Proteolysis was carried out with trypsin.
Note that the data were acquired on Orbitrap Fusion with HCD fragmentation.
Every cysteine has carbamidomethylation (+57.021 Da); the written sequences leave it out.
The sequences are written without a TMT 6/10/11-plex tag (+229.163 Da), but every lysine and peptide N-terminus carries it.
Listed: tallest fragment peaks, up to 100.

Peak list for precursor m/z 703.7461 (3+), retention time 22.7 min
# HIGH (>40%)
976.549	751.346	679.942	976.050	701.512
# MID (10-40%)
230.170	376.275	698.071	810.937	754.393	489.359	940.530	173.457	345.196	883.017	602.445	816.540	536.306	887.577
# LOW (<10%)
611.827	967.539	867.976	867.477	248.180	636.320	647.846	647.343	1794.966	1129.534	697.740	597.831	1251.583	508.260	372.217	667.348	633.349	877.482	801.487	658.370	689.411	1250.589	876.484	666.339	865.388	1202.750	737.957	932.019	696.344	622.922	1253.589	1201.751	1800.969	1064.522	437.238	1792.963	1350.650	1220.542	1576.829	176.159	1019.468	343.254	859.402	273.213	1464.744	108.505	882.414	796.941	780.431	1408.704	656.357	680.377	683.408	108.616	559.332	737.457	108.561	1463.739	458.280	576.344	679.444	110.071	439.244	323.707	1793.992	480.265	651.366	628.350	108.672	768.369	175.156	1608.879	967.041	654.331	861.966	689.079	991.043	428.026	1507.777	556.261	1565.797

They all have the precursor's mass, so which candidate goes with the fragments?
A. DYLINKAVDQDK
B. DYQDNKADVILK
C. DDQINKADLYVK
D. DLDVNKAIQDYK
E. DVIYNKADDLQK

Best fit: B
Ion types: b and y; matched: 6 for A, 23 for B, 4 for C, 5 for D and 4 for E.

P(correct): 0.99
Fragment matches:
y1 376.275
y2 489.359
y3 602.445
y4 701.512
y5 816.540
y6 887.577
y7^2 622.922
y8^2 679.942
y9^2 737.457
y10^2 801.487
y11^2 883.017
b1 345.196
b2 508.260
b3 636.320
b4 751.346
b5 865.388
b6^2 611.827
b7^2 647.343
b8 1408.704
b9 1507.777
b9^2 754.393
b10^2 810.937
b11^2 867.477
b8-NH3^2 696.344
a2 480.265
precursor-H2O^3 697.740
precursor-NH3^3 698.071
DNKA internal 658.370
whole tag 230.170
b7^2+i 647.846
y9^2+i 737.957
b11^2+i 867.976